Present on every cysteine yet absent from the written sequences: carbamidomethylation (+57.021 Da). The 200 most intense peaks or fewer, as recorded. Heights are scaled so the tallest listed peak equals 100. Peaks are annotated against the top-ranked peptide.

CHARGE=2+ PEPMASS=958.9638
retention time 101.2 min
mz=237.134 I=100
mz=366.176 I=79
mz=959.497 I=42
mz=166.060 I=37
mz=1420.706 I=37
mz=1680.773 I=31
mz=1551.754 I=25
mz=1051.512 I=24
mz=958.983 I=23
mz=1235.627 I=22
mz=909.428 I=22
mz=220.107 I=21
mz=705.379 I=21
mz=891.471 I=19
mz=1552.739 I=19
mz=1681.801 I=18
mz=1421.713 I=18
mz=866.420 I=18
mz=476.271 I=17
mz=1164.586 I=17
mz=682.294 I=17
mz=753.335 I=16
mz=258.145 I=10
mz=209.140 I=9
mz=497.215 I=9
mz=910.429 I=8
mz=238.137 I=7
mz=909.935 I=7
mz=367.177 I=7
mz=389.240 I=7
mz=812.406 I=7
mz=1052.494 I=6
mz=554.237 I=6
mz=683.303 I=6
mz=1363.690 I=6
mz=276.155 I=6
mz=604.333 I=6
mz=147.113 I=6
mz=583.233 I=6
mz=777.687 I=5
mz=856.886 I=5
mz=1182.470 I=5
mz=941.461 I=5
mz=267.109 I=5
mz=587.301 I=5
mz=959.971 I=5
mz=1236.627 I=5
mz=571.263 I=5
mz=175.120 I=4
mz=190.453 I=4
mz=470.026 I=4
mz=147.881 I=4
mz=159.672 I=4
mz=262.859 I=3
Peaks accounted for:
y1 +K: 147.113
y2 +E: 276.155
y3 +L: 389.240
y4 +S: 476.271
y5 +Q: 604.333
y6 +T: 705.379
y8 +SV: 891.471
y9 +C: 1051.512
y10 +L: 1164.586
y11 +A: 1235.627
y12 +Q: 1363.690
y13 +G: 1420.706
y14 +M: 1551.754
y15 +E: 1680.773
y16++ +H: 909.428
b2 +VH: 237.134
b3 +E: 366.176
b4 +M: 497.215
b5 +G: 554.237
b6 +Q: 682.294
b7 +A: 753.335
b8 +L: 866.420
y2-H2O: 258.145
y5-NH3: 587.301
a2: 209.140
HE internal: 267.109
b2 13C: 238.137
b3 13C: 367.177
b6 13C: 683.303
y16++ 13C: 909.935
y16++ 13C2: 910.429
y11 13C: 1236.627
y13 13C: 1421.713
Sequence: VHEMGQALCSVTQSLEK (confidence 99%)
Modified residues: only the fixed ones | Chemical formula: C79H133N23O28S2 | Calculated mass: 1915.9132 Da | Share of listed intensity explained: 72% | Bond coverage: 15 of 16 | Protein match: Ankyrin repeat and SAM domain-containing protein 3 (Anks3, Q9CZK6) | Residues: 627-643 | Taxon: Mus musculus

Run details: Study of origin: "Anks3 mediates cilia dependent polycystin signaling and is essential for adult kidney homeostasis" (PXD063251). The sample comes from Mus musculus. Sample conditions: strain: Pkd1 flox/flox; Pax8rtTA; TetOCre; material: primary kidney cell culture; extract: anti-Anks3 immunoprecipitate, 75 kDa gel band. The protein sample was treated with trypsin for digestion. The instrument in this experiment was Q Exactive Plus.